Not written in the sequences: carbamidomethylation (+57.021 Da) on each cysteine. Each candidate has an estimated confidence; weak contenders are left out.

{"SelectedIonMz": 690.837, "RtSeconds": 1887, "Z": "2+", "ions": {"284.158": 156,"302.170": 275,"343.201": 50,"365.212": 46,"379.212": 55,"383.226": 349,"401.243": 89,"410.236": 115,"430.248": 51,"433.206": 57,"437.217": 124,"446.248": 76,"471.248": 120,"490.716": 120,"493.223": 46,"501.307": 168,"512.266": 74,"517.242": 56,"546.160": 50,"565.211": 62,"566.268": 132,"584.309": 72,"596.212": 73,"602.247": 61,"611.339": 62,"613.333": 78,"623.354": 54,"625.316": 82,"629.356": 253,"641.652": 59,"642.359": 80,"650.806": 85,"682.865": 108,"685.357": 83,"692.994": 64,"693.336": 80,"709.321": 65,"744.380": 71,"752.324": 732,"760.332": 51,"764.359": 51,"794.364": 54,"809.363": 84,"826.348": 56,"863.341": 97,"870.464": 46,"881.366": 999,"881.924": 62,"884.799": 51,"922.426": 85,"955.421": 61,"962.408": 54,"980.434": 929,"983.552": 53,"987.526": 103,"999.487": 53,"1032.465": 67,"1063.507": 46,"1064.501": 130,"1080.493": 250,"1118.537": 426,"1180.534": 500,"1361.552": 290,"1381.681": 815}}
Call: TVTVVEADEFDR (secure, 99%)
Monoisotopic mass: 1379.6569 Da | Share of listed intensity explained: 49% | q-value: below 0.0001 | Species: Flavobacterium johnsoniae | Precursor neutral mass: 1379.659 Da | Order not fixed by the main ion series: T1-V2, A7-D8, F10-R12
Fragment assignments: {"b3-H2O+": 284.158, "b3+": 302.170, "b4-H2O+": 383.226, "b4+": 401.243, "y3+": 437.217, "y8++": 490.716, "y4+": 566.268, "b6-H2O+": 611.339, "b6+": 629.356, "y6+": 752.324, "y7-H2O+": 863.341, "y7+": 881.366, "y8-H2O+": 962.408, "y8+": 980.434, "y10+": 1180.534}

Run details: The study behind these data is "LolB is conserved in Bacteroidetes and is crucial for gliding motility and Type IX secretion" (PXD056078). Organism(s): Flavobacterium johnsoniae. Peptides were produced with trypsin as the protease. Instrument: timsTOF Pro.